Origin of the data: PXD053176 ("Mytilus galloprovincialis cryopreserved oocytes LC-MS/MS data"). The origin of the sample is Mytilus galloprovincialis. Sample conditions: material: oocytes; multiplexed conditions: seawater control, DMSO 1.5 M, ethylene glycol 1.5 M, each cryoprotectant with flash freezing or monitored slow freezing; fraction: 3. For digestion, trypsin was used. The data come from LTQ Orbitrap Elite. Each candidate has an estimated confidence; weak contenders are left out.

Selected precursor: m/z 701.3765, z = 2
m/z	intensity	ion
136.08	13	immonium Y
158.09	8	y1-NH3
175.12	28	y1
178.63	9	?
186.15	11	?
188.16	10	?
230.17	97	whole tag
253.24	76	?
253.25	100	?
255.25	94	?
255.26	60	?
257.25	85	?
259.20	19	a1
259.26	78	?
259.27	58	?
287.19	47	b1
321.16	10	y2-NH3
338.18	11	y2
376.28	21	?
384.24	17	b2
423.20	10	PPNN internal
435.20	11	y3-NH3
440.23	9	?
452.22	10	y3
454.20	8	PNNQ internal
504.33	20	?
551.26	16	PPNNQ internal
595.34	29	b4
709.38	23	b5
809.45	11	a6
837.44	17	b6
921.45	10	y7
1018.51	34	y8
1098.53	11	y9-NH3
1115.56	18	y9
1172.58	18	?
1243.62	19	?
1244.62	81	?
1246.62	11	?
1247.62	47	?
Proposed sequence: (+229.16)-GPPNNQINYR (very strong, 99%)
Calculated mass: 1400.7364 Da; Explained intensity: 36%; Bonds covered: 9 of 9